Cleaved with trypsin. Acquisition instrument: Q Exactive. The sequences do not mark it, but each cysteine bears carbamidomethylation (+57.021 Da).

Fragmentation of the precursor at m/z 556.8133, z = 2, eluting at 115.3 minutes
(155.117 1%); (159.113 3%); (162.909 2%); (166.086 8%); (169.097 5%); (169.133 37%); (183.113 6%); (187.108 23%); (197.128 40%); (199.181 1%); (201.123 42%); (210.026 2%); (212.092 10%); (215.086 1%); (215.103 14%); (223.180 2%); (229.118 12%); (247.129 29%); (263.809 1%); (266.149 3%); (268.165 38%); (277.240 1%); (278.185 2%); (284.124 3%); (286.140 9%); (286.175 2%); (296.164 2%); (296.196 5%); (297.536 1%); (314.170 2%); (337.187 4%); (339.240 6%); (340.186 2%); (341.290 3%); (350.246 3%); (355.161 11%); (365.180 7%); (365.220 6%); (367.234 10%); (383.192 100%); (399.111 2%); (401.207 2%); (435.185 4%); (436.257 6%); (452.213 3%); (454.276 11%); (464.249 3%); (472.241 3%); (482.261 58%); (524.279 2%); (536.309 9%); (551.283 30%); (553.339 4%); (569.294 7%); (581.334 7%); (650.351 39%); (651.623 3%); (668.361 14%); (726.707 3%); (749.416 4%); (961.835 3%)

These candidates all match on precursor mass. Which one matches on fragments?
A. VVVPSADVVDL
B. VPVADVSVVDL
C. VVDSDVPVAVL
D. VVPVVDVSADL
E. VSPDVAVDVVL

Option B: VPVADVSVVDL. Matching b and y ions: 3 for A, 7 for B, 2 for C, 2 for D and 3 for E.

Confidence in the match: firm, 99%
Peaks accounted for: 247.129 [y2+] | 197.128 [b2+] | 296.196 [b3+] | 367.234 [b4+] | 482.261 [b5+] | 581.334 [b6+] | 668.361 [b7+] | 229.118 [y2-H2O+] | 278.185 [b3-H2O+] | 464.249 [b5-H2O+] | 650.351 [b7-H2O+] | 749.416 [b8-H2O+] | 169.133 [a2+] | 339.240 [a4+] | 268.165 [internal-PVA] | 286.140 [internal-VAD] | 286.175 [internal-VSV] | 314.170 [internal-VVD] | 383.192 [internal-PVAD] | 569.294 [internal-PVADVS]